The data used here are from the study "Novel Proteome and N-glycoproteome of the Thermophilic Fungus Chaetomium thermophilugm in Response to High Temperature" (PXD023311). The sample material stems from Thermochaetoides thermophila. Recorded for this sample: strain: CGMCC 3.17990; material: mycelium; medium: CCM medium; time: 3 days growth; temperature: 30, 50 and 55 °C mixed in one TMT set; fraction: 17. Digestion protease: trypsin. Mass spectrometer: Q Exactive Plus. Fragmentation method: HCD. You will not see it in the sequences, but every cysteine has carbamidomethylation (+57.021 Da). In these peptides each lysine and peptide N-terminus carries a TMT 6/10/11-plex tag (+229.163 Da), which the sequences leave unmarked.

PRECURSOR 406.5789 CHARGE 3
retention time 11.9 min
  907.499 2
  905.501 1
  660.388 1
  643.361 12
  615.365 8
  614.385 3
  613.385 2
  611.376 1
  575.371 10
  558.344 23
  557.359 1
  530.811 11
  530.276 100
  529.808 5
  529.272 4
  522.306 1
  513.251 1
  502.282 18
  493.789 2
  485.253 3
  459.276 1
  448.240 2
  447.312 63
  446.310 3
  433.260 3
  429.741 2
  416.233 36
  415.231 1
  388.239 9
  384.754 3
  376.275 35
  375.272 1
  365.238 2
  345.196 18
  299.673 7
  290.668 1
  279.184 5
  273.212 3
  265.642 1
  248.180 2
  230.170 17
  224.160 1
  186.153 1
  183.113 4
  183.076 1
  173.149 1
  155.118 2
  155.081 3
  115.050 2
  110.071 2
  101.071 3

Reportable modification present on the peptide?
Modifications to report: none.

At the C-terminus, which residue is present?
Residue: lysine (K).

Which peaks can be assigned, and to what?
376.275 [y1]; 447.312 [y2]; 224.160 [y2++]; 575.371 [y3]; 345.196 [b1]; 416.233 [b2]; 530.276 [b3]; 643.361 [b4]; 557.359 [y3-H2O]; 558.344 [y3-NH3]; 513.251 [b3-NH3]; 388.239 [a2]; 502.282 [a3]; 615.365 [a4]; 101.071 [imm Q]; 230.170 [whole tag]

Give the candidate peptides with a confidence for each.
DANLQAK [98%]

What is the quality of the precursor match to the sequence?
Expected m/z 406.5800; deviation -2.7 ppm.

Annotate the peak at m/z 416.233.
The peak at m/z 416.233 is the ion b2, which here means the first 2 residues (DA), charge 1+.

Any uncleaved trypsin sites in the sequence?
Count: 0.

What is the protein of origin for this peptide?
Iron-sulfur cluster biogenesis chaperone, mitochondrial (CTHT_0033740, G0S5V3, Chaetomium thermophilum), residues 360 to 366.